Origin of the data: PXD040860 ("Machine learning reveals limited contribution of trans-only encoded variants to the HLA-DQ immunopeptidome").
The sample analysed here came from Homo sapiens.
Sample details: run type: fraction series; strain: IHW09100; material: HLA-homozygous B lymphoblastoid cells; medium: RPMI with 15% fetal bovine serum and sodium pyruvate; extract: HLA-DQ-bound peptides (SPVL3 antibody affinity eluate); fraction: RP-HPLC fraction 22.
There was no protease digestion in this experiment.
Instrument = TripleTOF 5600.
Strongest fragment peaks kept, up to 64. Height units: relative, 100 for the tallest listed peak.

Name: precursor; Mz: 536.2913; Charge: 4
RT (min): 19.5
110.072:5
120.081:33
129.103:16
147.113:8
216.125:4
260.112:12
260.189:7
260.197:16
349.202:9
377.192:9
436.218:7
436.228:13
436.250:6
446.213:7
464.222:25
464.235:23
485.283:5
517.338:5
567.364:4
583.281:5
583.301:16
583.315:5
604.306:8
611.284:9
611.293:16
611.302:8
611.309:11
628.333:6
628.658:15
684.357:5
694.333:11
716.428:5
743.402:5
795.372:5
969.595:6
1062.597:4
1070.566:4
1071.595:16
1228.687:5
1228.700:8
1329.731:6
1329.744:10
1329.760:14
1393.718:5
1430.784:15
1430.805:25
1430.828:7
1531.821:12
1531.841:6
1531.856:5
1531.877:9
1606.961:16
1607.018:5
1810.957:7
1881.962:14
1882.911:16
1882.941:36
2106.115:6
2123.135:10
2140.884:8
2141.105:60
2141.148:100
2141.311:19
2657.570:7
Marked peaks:
  147.11 y1+
  260.20 y2+
  1228.70 y10+
  1329.74 y11+
  1430.81 y12+
  1531.84 y13+
  377.19 b3+
  464.22 b4+
  611.29 b5+
  1882.94 b16+
  129.10 y1-H2O+
  446.21 b4-H2O+
  694.33 b6-H2O+
  795.37 b7-H2O+
  349.20 a3+
  436.23 a4+
  583.30 a5+
  120.08 F immonium
Best match: RGYSFTTTAEREIVRDIK
Estimated confidence: strong
Runners-up: nothing close
Modified residues: none
Molecular formula: C93H152N28O30
Monoisotopic mass: 2141.1229 Da
Error: +6.1 ppm
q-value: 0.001
Neutral mass: 2141.136 Da
Order taken from the database: R1-Y3, A9-D16